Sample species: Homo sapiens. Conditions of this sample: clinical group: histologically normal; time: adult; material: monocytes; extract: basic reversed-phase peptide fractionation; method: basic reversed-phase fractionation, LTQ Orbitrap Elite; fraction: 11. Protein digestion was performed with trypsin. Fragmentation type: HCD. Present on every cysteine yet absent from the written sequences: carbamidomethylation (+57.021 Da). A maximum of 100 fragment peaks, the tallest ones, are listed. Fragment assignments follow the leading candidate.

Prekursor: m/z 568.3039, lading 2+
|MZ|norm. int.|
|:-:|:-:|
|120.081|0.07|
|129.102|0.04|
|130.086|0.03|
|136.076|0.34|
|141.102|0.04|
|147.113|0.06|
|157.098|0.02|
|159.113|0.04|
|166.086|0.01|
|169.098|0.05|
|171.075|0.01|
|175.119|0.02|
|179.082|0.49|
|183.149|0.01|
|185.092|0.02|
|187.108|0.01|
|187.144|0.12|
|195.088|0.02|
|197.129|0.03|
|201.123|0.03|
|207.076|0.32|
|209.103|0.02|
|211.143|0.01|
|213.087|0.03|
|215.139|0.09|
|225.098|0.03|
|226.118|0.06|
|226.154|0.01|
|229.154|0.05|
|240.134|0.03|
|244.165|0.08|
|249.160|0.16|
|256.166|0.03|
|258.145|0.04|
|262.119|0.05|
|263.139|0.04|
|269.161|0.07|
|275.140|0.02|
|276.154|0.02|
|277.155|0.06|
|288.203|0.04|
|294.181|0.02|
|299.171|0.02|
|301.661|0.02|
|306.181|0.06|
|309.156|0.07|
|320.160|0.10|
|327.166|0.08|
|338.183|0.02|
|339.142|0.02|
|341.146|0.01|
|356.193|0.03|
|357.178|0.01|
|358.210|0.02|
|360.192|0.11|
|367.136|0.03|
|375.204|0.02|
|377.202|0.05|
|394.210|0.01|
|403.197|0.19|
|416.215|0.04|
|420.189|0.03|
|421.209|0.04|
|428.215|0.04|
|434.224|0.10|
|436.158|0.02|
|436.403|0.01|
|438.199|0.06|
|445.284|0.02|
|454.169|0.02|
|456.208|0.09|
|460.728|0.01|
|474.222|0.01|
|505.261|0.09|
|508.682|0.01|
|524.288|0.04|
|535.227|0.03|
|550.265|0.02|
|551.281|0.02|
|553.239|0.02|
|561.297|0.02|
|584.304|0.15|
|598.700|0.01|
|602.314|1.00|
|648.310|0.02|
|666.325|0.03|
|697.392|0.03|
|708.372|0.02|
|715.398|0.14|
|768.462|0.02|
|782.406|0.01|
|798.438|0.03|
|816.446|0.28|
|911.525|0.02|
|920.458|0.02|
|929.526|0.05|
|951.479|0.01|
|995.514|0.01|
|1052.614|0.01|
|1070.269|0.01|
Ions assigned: 147.113 [y(1)+], 276.154 [y(2)+], 377.202 [y(3)+], 434.224 [y(4)+], 505.261 [y(5)+], 602.314 [y(6)+], 301.661 [y(6)++], 715.398 [y(7)+], 816.446 [y(8)+], 929.526 [y(9)+], 207.076 [b(1)+], 320.160 [b(2)+], 421.209 [b(3)+], 129.102 [y(1)-H2O+], 130.086 [y(1)-NH3+], 258.145 [y(2)-H2O+], 416.215 [y(4)-H2O+], 584.304 [y(6)-H2O+], 697.392 [y(7)-H2O+], 798.438 [y(8)-H2O+], 911.525 [y(9)-H2O+], 403.197 [b(3)-H2O+], 179.082 [a(1)+], 141.102 [int. PA-CO], 169.098 [int. PA], 183.149 [int. LP-CO], 187.144 [int. IT-CO], 197.129 [int. IT-H2O], 211.143 [int. LP], 215.139 [int. IT], 226.118 [int. PAG], 327.166 [int. PAGT], 456.208 [int. PAGTE], 136.076 [imm(Y)]
Match: [+43.0058]-YITLPAGTEK (99%)
Molecular formula: C51H82N12O17 | Calculated mass: 1134.5921 Da | Precursor error: +1.0 ppm | Cleavages seen: 9 of 9 | From protein: Rho GTPase-activating protein 4 (ARHGAP4, P98171) | Order taken from the database: none